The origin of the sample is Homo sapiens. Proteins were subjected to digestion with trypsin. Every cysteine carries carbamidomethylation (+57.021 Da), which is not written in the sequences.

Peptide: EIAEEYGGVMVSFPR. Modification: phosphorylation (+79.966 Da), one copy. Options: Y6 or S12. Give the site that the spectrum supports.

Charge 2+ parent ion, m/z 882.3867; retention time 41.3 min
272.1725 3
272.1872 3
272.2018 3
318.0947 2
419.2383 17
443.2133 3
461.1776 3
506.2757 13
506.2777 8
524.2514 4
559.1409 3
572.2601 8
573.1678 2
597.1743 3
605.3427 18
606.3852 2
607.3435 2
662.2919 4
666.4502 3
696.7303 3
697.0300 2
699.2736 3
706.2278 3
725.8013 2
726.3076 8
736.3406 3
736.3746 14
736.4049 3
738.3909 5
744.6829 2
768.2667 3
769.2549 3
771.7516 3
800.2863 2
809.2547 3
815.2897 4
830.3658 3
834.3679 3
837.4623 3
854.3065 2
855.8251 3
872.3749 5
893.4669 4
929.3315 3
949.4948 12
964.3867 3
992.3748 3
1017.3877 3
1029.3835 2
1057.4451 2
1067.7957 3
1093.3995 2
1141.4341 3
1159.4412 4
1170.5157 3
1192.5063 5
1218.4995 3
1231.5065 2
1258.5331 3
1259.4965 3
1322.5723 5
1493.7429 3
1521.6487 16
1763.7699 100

Answer: Y6 (EIAEEY[Phospho]GGVMVSFPR). Take y4 at 506.2757, y5 at 605.3427 and y6 at 736.3746: this evidence fits Y6 and not S12.

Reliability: high, 99%
Peaks accounted for:
272.17 → y2 +PR
419.24 → y3 +F
506.28 → y4 +S
605.34 → y5 +V
736.37 → y6 +M
949.49 → y9 +GGV
1192.51 → y10 +Y[Phospho]
725.80 → y12^2+ +EE
1521.65 → y13 +A
443.21 → b4
572.26 → b5 +E
815.29 → b6 +Y[Phospho]
929.33 → b8 +GG
1159.44 → b10 +VM
854.31 → b7-18
1141.43 → b10-18
1763.77 → p
559.14 → internal-EEY[Phospho]G